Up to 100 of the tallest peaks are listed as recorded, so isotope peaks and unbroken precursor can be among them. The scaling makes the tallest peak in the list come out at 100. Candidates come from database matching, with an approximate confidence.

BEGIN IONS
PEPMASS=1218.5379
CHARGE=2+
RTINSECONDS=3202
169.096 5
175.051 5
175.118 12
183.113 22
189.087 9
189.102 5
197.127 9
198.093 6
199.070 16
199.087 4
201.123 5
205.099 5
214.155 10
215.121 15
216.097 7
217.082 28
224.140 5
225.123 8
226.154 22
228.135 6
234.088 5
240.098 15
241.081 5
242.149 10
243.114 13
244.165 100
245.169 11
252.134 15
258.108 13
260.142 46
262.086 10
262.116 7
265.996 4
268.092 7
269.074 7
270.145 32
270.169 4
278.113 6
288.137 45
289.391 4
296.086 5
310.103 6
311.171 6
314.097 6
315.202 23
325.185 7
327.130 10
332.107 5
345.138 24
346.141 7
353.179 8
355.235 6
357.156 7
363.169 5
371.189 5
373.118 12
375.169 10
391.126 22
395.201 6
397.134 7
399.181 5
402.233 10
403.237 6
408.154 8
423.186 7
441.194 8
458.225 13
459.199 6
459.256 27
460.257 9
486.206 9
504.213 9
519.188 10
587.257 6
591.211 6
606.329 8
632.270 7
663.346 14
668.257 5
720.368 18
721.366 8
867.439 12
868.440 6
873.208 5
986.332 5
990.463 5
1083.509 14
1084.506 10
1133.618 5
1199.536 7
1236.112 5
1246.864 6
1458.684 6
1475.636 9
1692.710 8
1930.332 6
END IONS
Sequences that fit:
1) LC[+71.0371]SEQLSENYDSEFGGFGSAPK	leaning
Fragment assignments:
216.097 → internal GSA
226.154 → y2-H2O+
244.165 → y2+
245.169 → y2+ iso1
260.142 → a2+
262.116 → internal FGG
288.137 → b2+
314.097 → internal DSE-H2O
315.202 → y3+
327.130 → internal SEQ-H2O
332.107 → internal DSE
345.138 → internal SEQ
346.141 → internal SEQ iso1
353.179 → internal EQL-H2O
357.156 → b3-H2O+
363.169 → internal FGSA
371.189 → internal EQL
373.118 → internal C[+71.0371]SE-H2O
375.169 → b3+
391.126 → internal C[+71.0371]SE
402.233 → y4+
403.237 → y4+ iso1
458.225 → internal SEQL
459.256 → y5+
460.257 → y5+ iso1
486.206 → b4-H2O+
504.213 → b4+
519.188 → internal C[+71.0371]SEQ
606.329 → y6+
632.270 → b5+
663.346 → y7+
720.368 → y8+
721.366 → y8+ iso1
867.439 → y9+
868.440 → y9+ iso1
1083.509 → y11+
1084.506 → y11+ iso1
1475.636 → y14+

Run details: The proteins had been digested by trypsin. Fragmentation was done with HCD.